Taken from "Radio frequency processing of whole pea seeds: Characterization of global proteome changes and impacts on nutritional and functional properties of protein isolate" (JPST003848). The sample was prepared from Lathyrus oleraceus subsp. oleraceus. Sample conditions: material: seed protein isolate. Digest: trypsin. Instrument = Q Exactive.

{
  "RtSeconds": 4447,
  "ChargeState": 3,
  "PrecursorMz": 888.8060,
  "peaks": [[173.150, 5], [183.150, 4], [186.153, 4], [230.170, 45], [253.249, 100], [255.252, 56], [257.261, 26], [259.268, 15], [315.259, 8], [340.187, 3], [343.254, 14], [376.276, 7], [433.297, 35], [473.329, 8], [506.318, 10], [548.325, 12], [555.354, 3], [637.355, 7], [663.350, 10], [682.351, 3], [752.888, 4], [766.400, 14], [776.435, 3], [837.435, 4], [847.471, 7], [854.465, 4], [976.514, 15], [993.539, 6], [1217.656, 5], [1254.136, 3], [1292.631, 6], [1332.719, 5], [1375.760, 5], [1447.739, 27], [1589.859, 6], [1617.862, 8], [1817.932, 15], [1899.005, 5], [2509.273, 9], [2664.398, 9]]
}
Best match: [TMT6plex]-LYMEARPLEDGLAEAIDDGK[TMT6plex] [0.99]
PTMs: a TMT 6/10/11-plex tag on the N-terminus and a TMT 6/10/11-plex tag on K20
Chemical formula: C111[13C]8H192N26[15N]2O38S
Error: +3.0 ppm
Matched intensity: 53%
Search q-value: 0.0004
Observed mass: 2663.396 Da
Ion assignments: intact tag (230.170), a1 (315.259), PLE internal (340.187), b1 (343.254), y1 (376.276), y2 (433.297), b2 (506.318), y3 (548.325), b3 (637.355), y4 (663.350), b11^2+ (752.888), b4 (766.400), y5 (776.435), b5 (837.435), y6 (847.471), y7 (976.514), b6 (993.539), y10 (1217.656), b9 (1332.719), b10 (1447.739), a12 (1589.859), b12 (1617.862), b14 (1817.932), y16 (1899.005), parent (2664.398)